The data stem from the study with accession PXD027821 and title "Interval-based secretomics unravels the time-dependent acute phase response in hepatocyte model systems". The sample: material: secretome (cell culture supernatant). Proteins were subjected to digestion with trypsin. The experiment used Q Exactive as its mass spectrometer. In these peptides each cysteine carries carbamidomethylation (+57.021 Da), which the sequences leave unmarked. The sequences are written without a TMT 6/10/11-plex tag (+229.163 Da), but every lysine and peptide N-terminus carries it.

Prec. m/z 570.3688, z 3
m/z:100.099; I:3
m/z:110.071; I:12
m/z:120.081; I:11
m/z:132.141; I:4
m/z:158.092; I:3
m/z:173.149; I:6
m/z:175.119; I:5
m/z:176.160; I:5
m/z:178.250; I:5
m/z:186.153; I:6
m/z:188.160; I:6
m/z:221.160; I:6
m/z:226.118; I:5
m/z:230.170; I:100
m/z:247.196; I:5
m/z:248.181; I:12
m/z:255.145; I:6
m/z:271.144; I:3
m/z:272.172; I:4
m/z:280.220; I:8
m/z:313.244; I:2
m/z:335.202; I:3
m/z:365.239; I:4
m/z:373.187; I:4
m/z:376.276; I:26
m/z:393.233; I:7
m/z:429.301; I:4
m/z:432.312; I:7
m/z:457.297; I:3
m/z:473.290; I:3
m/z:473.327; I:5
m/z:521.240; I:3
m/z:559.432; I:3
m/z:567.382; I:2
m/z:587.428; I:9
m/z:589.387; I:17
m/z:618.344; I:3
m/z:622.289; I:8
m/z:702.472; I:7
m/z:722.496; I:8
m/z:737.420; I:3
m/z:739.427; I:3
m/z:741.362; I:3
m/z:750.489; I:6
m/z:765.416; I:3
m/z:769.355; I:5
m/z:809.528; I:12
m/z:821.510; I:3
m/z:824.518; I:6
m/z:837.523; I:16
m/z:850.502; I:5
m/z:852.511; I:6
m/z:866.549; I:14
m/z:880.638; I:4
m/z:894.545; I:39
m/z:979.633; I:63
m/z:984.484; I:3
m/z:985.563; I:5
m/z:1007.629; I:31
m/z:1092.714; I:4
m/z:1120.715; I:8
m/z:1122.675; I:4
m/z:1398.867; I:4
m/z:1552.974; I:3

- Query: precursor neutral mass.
  Computed: 1708.085 Da. Method: (m/z − 1.00728) × 3.

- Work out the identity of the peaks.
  {"intact tag": 230.170, "a5": 979.633, "b4": 894.545, "b5": 1007.629, "y1": 376.276, "y3": 589.387, "b3": 837.523, "a4": 866.549, "a3": 809.528, "b1": 587.428, "a2": 722.496, "b6": 1120.715, "y4": 702.472, "b2": 750.489, "a6": 1092.714, "y8": 1122.675, "y2-NH3": 473.290, "a1": 559.432}

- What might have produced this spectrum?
  KYSGLIVNK
Match probability: 0.99

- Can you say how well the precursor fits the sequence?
  The calculated m/z is 570.3691, so the error is -0.6 ppm.